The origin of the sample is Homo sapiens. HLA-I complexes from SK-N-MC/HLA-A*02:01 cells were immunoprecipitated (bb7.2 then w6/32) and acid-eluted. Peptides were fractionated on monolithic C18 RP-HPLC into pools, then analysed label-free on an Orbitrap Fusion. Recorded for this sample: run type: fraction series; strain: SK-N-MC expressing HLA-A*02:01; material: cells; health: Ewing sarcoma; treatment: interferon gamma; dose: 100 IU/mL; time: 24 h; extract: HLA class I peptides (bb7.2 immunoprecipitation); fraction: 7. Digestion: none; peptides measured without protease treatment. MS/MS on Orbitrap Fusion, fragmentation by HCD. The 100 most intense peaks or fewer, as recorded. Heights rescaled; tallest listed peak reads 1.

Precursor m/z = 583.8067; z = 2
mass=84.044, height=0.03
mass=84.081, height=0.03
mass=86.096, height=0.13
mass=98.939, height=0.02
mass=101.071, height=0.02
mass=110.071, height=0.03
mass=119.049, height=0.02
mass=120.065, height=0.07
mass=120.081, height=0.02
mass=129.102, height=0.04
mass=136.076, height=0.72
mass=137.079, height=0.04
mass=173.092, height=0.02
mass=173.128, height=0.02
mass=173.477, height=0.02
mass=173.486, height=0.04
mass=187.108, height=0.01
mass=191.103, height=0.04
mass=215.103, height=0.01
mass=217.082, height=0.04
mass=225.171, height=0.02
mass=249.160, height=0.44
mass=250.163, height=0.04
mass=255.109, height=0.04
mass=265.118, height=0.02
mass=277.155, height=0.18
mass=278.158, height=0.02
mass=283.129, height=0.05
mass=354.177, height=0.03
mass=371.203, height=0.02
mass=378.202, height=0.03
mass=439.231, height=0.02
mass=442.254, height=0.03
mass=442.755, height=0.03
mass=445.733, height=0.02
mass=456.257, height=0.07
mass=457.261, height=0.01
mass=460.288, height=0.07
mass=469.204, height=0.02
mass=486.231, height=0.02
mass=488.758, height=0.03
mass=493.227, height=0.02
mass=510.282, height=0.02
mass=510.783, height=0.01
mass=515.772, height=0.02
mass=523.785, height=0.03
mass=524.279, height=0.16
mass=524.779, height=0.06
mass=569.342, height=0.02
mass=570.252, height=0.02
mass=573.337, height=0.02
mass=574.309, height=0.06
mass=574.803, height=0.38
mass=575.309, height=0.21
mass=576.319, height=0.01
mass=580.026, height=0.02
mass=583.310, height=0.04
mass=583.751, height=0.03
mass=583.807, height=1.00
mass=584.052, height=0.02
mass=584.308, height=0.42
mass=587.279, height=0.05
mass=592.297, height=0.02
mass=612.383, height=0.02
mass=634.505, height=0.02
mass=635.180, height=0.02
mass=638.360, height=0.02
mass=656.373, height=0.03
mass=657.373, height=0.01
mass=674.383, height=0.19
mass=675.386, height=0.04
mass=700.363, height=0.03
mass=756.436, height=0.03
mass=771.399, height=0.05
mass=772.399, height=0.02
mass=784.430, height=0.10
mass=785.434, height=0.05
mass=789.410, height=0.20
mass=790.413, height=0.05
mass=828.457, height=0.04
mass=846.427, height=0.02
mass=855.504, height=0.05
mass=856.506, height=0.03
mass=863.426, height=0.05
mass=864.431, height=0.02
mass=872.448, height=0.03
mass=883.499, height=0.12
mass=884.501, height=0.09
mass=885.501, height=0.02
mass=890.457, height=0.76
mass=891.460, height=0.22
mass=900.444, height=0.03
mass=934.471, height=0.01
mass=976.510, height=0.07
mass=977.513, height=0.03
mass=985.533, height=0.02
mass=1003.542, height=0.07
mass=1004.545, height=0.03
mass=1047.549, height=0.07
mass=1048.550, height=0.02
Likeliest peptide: YLTDVDRIAT (confidence 0.99)
Calculated monoisotopic mass: 1165.5979 Da | Intensity explained: 79% | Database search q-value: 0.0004 | Precursor neutral mass: 1165.599 Da
Marked peaks: 86.096 is immonium L/I, 120.065 is y1, 136.076 is immonium Y, 137.079 is immonium Y 13C, 173.092 is y2-H2O, 187.108 is internal-DV-CO, 191.103 is y2, 215.103 is internal-DV, 217.082 is internal-TD, 249.160 is a2, 250.163 is a2 13C, 277.155 is b2, 278.158 is b2 13C, 371.203 is internal-VDR, 378.202 is b3, 445.733 is y8++, 460.288 is y4, 486.231 is internal-DVDR, 488.758 is b8++, 493.227 is b4, 524.279 is b9++, 524.779 is b9++ 13C, 574.803 is precursor-H2O++, 575.309 is precursor-H2O++ 13C, 583.807 is precursor++, 584.308 is precursor++ 13C, 592.297 is b5, 656.373 is y6-H2O, 657.373 is y6-H2O 13C, 674.383 is y6, 675.386 is y6 13C, 771.399 is y7-H2O, 772.399 is y7-H2O 13C, 789.410 is y7, 790.413 is y7 13C, 863.426 is b7, 864.431 is b7 13C, 872.448 is y8-H2O, 890.457 is y8, 891.460 is y8 13C, 976.510 is b8, 977.513 is b8 13C, 985.533 is y9-H2O, 1003.542 is y9, 1004.545 is y9 13C, 1047.549 is b9, 1048.550 is b9 13C
Another precursor seems to contribute: RIADISQVYT (2+), giving 283.129 is y2, 456.257 is b4, 569.342 is b5, 784.430 is b7, 883.499 is b8